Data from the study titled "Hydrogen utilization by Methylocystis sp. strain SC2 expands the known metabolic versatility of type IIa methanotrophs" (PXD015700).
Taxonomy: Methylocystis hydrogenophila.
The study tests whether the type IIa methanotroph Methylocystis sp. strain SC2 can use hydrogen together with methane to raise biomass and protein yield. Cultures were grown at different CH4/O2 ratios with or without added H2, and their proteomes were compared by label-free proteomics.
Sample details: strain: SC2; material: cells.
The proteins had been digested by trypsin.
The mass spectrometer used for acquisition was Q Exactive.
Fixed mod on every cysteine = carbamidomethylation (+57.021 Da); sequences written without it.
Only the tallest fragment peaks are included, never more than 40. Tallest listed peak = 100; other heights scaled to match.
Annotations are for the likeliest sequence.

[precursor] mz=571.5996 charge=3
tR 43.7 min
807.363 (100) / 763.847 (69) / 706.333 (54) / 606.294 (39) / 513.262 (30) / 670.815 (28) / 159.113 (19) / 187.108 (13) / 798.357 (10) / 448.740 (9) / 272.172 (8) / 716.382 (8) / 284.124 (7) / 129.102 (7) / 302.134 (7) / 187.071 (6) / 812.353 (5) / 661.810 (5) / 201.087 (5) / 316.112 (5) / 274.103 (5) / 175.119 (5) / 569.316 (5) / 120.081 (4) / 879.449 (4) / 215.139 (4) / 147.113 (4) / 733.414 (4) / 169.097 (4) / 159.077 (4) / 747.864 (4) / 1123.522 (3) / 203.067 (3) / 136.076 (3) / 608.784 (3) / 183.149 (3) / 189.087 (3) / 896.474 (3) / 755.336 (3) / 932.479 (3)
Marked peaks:
y1 175.12
y2 272.17
y6 733.41
y7 896.47
y7 2+ 448.74
y8 2+ 513.26
y10 2+ 606.29
y11 2+ 670.82
y12 2+ 706.33
y13 2+ 763.85
y14 2+ 807.36
b2 187.11
b3 302.13
y5-NH3 569.32
y6-NH3 716.38
y7-NH3 879.45
y9-NH3 1123.52
y11-H2O 2+ 661.81
y13-NH3 2+ 755.34
y14-H2O 2+ 798.36
b2-H2O 169.10
b3-H2O 284.12
a2 159.11
internal AS 159.08
internal DA 187.07
internal AE 201.09
internal SD 203.07
internal SDA 274.10
internal DAE 316.11
Imm-F 120.08
Imm-Y 136.08
Sequences that fit:
  VSDAEADEYFASRPR (confident)
PTMs: none | Monoisotopic mass: 1711.7802 Da | Explained intensity: 93% | Cleavages seen: 10 of 14 | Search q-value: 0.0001 | Source protein: Pyridoxine/pyridoxamine 5'-phosphate oxidase (pdxH, A0ABX6EL28) | Observed mass: 1711.777 Da | Order taken from the database: A6-D7, F10-R13